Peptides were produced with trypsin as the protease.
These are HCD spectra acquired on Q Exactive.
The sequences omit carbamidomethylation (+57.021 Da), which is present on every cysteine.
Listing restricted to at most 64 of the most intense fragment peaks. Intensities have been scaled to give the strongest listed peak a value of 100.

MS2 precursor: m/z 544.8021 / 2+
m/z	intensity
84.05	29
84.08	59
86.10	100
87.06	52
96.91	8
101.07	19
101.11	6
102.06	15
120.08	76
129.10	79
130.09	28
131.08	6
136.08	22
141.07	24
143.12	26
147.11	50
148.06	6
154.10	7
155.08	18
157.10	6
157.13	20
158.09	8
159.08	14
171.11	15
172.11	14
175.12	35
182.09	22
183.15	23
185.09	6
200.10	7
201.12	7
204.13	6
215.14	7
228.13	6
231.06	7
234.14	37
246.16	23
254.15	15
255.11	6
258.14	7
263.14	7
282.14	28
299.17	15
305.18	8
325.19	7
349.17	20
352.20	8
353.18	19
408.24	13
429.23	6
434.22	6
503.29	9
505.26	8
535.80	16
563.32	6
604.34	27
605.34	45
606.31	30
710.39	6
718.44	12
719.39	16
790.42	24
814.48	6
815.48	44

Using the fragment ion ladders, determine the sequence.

The precursor at m/z 544.8021, charge 2+, has a neutral mass of 1087.590 Da.

Reading the y ions from the C-terminus, with water plus a proton (19.018) as the start:
y1 147.11: +128.09 = K
y2 234.14: +87.03 = S
y3 349.17: +115.03 = D
y(n) 505.26: +156.09 = a gap consistent with R, or G + V
y(n) 606.31: +101.05 = T
y(n) 719.39: +113.08 = L/I
y(n) 790.42: +71.03 = A
Step from the last y ion to MH+: 298.18 = an unassigned stretch

b series read N-terminus first; origin at a proton (1.007):
b2 200.10: +199.09 = a gap consistent with A + Q
b3 299.17: +99.07 = V

Reading, N- to C-terminus: [199.09 Da]VALT[156.09 Da]DSK (unresolved stretches are given as masses). Read L as L or I.

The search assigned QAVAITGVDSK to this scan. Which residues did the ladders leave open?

- QA: calculated 199.096, observed 199.09
- GV: calculated 156.090, observed 156.09
Total: 1087.587 Da calculated, 1087.590 Da from the precursor.

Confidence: 0.99
Peak labels:
84.05  imm. Q-17
84.08  imm. K-17
86.10  imm. L/I
101.07  a1
101.11  imm. K
129.10  y1-18
130.09  y1-17
147.11  y1
172.11  a2
182.09  b2-18
200.10  b2
234.14  y2
258.14  int. TGV
282.14  b3-17
299.17  b3
349.17  y3
352.20  b4-18
353.18  b4-17
505.26  y5
535.80  prec-18(2+)
606.31  y6
719.39  y7
790.42  y8